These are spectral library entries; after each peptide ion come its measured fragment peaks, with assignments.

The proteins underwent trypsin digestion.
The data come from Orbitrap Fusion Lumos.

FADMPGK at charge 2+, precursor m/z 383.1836
101.070(3.0)
104.052(2.8) imm M
110.071(6.8)
120.081(82.9) imm F
129.066(4.6)
129.102(15.4) y(1)-H2O
130.086(9.8) y(1)-NH3
136.076(100.0)
147.113(19.0) y(1)
157.133(23.6)
180.101(4.3)
185.129(7.5)
185.165(14.5)
191.117(15.0) a(2)
193.097(52.2)
201.123(4.0)
204.134(10.9) y(2)
213.160(2.7)
219.112(3.9) b(2)
221.091(13.2)
223.155(3.5)
230.148(5.2)
235.144(13.0)
239.114(14.7)
251.149(9.3)
260.197(10.8)
261.126(3.7)
283.175(3.4) y(3)-H2O
292.129(15.7)
294.148(17.2)
301.187(61.0) y(3)
320.168(4.4)
334.139(3.6) b(3)
334.186(3.5)
338.182(13.1)
340.708(3.5)
343.233(12.9)
352.197(20.6)
363.204(2.9)
407.232(15.7)
423.270(2.7)
432.229(7.0) y(4)
435.235(3.8)
450.751(2.8)
451.264(10.8)
476.270(13.4)
480.292(9.0)
499.234(4.0)
534.303(2.6)
544.291(17.9)
547.253(7.1) y(5)
563.326(3.3)
575.339(8.1)
581.340(33.4)
598.306(3.4)
618.291(14.8) y(6)
627.327(3.6)
645.338(42.0)
671.350(4.3)
680.408(28.4)
744.407(27.1)
900.499(2.9)
907.466(3.7)
964.492(4.2)
Estimated probability: 0.99

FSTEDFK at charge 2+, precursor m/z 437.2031
102.054(1.2) imm E
110.071(7.8)
120.081(100.0) imm F
129.102(7.9) y(1)-H2O
130.086(3.6) y(1)-NH3
136.075(1.7)
147.113(9.4) y(1)
159.091(1.9)
162.091(7.6)
169.948(1.1)
171.077(1.2) internal ST-H2O
175.118(2.8)
178.212(1.8)
181.108(1.6)
189.086(2.7) internal ST
189.103(1.6)
203.101(1.4) internal TE-CO
207.092(1.4)
207.112(17.3) a(2)
209.102(1.9)
213.087(1.1) internal TE-H2O
217.097(1.7) b(2)-H2O
221.095(1.0)
231.097(3.6) internal TE
235.106(6.3) b(2)
245.076(2.0) internal ED
249.160(1.0)
263.129(1.5)
265.931(1.2)
276.170(3.4) y(2)-H2O
294.180(31.8) y(2)
298.691(1.4)
300.120(1.2)
318.138(1.1)
328.113(1.9) internal TED-H2O
346.125(9.0) internal TED
397.136(2.1)
409.207(7.8) y(3)
415.146(1.8)
433.156(6.1) internal STED
459.311(1.2)
465.199(1.5) b(4)
520.242(3.0) y(4)-H2O
538.247(3.7) y(4)
552.224(1.5) a(5)
562.214(1.5) b(5)-H2O
580.221(1.0) b(5)
622.593(1.1)
639.297(16.2) y(5)
665.377(2.5)
673.280(5.2)
690.306(2.0)
708.314(2.0) y(6)-H2O
726.331(26.6) y(6)
736.429(1.4)
777.315(2.4)
Estimated probability: 0.99